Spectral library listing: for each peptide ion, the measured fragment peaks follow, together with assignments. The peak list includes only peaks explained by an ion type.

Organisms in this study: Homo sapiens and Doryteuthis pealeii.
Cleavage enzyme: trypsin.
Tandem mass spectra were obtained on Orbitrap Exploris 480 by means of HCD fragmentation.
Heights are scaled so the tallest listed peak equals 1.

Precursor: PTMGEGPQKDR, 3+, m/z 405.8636
[158.092, 0.12] [y1-NH3]
[171.113, 0.30] [a2]
[175.119, 1.00] [y1]
[181.097, 0.13] [b2-H2O]
[199.108, 0.15] [b2]
[350.690, 0.09] [y6^2]
[418.241, 0.07] [y3]
[443.721, 0.08] [y8^2]
[700.372, 0.11] [y6]
[886.438, 0.18] [y8]
Assignment confidence: 98%

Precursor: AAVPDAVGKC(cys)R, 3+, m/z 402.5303
[143.081, 0.45] [b2]
[158.092, 0.10] [y1-NH3]
[175.118, 0.83] [y1]
[242.149, 0.08] [b3]
[284.123, 0.48] [int(PDA)]
[322.149, 0.11] [y8^3]
[376.679, 0.20] [y6^2]
[383.193, 0.07] [int(AVPD)]
[397.131, 0.07] [y2]
[434.193, 0.11] [y7^2]
[482.720, 1.00] [y8^2]
[525.227, 0.07] [y3]
[582.247, 0.78] [y4]
[681.315, 0.33] [y5]
[752.352, 0.60] [y6]
[867.378, 0.60] [y7]
[964.430, 0.14] [y8]
Assignment confidence: 90%

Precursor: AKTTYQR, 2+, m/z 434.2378
[101.071, 0.05] [Imm-Q]
[136.076, 0.12] [Imm-Y]
[157.108, 0.03] [y1-H2O]
[158.092, 0.10] [y1-NH3]
[175.119, 0.36] [y1]
[182.129, 0.02] [b2-H2O]
[183.113, 0.06] [b2-NH3]
[200.139, 0.20] [b2]
[286.151, 0.08] [y2-NH3]
[301.186, 0.03] [b3]
[303.177, 0.04] [y2]
[398.718, 0.04] [y6^2]
[425.231, 0.06] [precursor-H2O^2]
[449.213, 0.04] [y3-NH3]
[466.240, 0.10] [y3]
[567.287, 0.29] [y4]
[650.322, 0.12] [y5-H2O]
[651.315, 0.05] [y5-NH3]
[668.335, 1.00] [y5]
Assignment confidence: 99%

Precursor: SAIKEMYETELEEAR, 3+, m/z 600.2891
[158.092, 0.08] [y1-NH3]
[159.076, 0.26] [b2]
[175.119, 0.35] [y1]
[203.102, 0.12] [int(ET-CO)]
[213.087, 0.12] [int(ET-H2O)]
[215.138, 0.11] [int(EL-CO)]
[225.124, 0.05] [int(EL-H2O)]
[229.129, 0.07] [y2-NH3]
[231.097, 0.18] [int(ET)]
[241.082, 0.05] [int(EE-H2O)]
[242.185, 0.07] [int(IK)]
[243.133, 0.10] [int(EL)]
[246.156, 0.52] [y2]
[259.092, 0.04] [int(EE)]
[272.160, 0.07] [b3]
[293.113, 0.08] [int(YE)]
[357.188, 0.04] [y3-H2O]
[375.198, 0.39] [y3]
[389.184, 0.04] [int(KEM)]
[400.255, 0.04] [b4]
[424.153, 0.04] [int(EMY)]
[486.230, 0.09] [y4-H2O]
[504.240, 0.77] [y4]
[511.287, 0.08] [b5-H2O]
[529.299, 0.17] [b5]
[552.248, 0.09] [int(KEMY)]
[582.763, 0.04] [b10-H2O^2]
[617.325, 1.00] [y5]
[660.338, 0.28] [b6]
[728.359, 0.14] [y6-H2O]
[746.367, 0.44] [y6]
[823.399, 0.14] [b7]
[847.413, 0.52] [y7]
[934.436, 0.04] [b8-H2O]
[952.440, 0.11] [b8]
[958.440, 0.09] [y8-H2O]
[976.456, 0.10] [y8]
[1035.484, 0.07] [b9-H2O]
[1182.536, 0.05] [b10]
Assignment confidence: 99%